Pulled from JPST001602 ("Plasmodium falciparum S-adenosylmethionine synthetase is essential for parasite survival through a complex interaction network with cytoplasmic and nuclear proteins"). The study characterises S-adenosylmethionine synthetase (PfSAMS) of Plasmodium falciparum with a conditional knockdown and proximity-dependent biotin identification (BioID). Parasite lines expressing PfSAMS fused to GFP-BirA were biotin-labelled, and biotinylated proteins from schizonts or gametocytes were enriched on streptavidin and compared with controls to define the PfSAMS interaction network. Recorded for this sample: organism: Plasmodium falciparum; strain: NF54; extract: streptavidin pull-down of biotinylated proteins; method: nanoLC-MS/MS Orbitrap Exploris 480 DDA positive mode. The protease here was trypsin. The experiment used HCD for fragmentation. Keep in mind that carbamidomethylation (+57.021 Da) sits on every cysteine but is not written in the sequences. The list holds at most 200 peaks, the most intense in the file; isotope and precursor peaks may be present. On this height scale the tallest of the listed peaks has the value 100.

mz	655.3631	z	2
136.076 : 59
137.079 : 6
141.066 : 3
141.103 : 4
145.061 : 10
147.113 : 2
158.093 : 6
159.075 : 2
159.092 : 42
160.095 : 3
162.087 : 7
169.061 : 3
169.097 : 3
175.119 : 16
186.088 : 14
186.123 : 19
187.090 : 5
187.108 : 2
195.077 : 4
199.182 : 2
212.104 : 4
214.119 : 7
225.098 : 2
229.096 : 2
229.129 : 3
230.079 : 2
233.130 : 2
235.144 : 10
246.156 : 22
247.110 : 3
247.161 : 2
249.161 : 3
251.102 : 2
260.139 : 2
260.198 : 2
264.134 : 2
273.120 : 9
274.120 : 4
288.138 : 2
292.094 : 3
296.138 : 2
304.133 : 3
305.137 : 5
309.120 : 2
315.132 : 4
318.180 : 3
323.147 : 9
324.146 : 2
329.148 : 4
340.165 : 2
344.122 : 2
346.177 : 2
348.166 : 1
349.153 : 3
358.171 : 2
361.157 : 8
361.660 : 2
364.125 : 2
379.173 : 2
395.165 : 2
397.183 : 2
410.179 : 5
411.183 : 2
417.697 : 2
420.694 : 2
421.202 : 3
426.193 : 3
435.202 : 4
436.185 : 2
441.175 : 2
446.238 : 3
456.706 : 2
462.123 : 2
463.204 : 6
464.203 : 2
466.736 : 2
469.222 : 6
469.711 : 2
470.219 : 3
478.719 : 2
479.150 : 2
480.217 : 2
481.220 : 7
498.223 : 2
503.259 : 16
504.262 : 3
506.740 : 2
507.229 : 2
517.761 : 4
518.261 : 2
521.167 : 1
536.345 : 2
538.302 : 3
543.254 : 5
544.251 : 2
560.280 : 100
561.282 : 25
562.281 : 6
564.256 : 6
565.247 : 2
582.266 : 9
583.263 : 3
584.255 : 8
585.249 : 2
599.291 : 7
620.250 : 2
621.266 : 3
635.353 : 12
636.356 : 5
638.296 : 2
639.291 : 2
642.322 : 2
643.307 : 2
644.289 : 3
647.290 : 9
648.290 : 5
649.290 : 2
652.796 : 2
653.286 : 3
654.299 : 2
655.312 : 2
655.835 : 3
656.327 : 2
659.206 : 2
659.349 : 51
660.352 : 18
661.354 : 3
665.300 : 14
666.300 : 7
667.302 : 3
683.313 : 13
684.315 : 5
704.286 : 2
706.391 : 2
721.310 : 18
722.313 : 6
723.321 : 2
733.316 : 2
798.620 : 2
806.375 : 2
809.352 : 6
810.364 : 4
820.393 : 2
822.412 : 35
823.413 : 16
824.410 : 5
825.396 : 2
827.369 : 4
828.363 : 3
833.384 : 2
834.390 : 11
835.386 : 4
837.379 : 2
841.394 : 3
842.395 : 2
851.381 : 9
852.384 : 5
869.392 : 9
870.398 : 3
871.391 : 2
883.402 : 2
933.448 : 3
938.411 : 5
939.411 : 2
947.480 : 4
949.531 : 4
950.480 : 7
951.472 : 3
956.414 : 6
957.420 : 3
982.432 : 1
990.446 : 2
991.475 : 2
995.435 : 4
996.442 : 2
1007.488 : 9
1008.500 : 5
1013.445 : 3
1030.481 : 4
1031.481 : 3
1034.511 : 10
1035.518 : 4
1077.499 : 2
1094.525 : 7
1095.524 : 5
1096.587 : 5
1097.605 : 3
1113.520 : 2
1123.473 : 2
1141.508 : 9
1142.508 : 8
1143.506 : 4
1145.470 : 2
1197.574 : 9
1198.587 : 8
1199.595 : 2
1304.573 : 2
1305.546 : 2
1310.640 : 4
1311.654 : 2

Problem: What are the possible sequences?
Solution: NVFANIDYLLK 90%

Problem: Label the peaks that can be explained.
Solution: y1 = 147.113, y2 = 260.198, y4 = 536.345, y8 = 949.531, y9 = 1096.587, b2 = 214.119, b6 = 659.349, b6-NH3 = 642.322, a2 = 186.123, imm Y = 136.076, imm Y isotope = 137.079, b6 isotope = 660.352, b6 2nd isotope = 661.354
Probably mixed in: NAHSATTWSGQYVGGAEAR, charge 3, m/z 654.97; its peaks: y1 = 175.119, b2 = 186.088, y2 = 246.156, b3 = 323.147, b4 = 410.179, y4 = 446.238, y5 = 503.259, y6 = 560.280, b6 = 582.266, b7 = 683.313, y8 = 822.412, b8 = 869.392, b9 = 956.414, y10 = 1007.488, b10 = 1013.445, y11 = 1094.525, b11 = 1141.508